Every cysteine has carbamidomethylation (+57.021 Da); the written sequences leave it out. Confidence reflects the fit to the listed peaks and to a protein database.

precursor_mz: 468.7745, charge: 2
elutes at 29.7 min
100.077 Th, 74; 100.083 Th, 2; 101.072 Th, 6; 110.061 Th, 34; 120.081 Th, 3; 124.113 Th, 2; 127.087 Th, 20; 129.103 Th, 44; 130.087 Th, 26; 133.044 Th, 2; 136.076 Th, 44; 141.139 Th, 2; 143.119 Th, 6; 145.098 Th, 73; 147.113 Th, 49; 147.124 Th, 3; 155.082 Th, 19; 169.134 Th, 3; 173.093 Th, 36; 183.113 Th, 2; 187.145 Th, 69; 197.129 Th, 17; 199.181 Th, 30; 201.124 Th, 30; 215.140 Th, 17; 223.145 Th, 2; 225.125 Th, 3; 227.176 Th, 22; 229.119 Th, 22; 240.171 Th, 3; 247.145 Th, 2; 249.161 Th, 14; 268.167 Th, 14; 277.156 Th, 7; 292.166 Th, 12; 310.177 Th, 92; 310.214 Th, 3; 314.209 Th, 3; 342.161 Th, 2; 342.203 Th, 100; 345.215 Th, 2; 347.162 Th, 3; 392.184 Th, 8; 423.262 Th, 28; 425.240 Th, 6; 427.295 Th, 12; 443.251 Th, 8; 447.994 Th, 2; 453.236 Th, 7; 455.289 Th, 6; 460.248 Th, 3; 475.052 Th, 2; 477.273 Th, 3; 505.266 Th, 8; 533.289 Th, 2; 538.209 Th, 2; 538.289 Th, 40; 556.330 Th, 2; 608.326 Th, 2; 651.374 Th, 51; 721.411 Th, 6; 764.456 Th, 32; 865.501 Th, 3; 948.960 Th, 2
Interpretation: ATLLDIYK
Match confidence: confident
Modified residues: none | Elemental formula: C44H73N9O13 | Calculated mass: 935.5328 Da | Precursor error: +1.8 ppm | Explained intensity: 80% | Bond coverage: 7 of 7 | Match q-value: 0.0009 | Organism: Homo sapiens
Interpreted peaks: {"129.103": "y1-H2O", "130.087": "y1-NH3", "136.076": "Y immonium", "145.098": "a2", "147.113": "y1", "155.082": "b2-H2O", "173.093": "b2", "187.145": "internal TL-CO", "197.129": "internal TL-H2O", "199.181": "internal LL-CO", "201.124": "internal LD-CO", "215.140": "internal TL", "227.176": "internal LL", "229.119": "internal LD", "249.161": "internal IY-CO", "268.167": "b3-H2O", "277.156": "internal IY", "292.166": "y2-H2O", "310.177": "y2", "342.203": "internal LLD", "392.184": "internal DIY", "423.262": "y3", "443.251": "internal TLLD", "455.289": "internal LLDI", "505.266": "internal LDIY", "538.289": "y4", "651.374": "y5", "764.456": "y6", "865.501": "y7"}

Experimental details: The sample comes from Homo sapiens. The digest was prepared with trypsin. Run on Q Exactive, fragmented with HCD.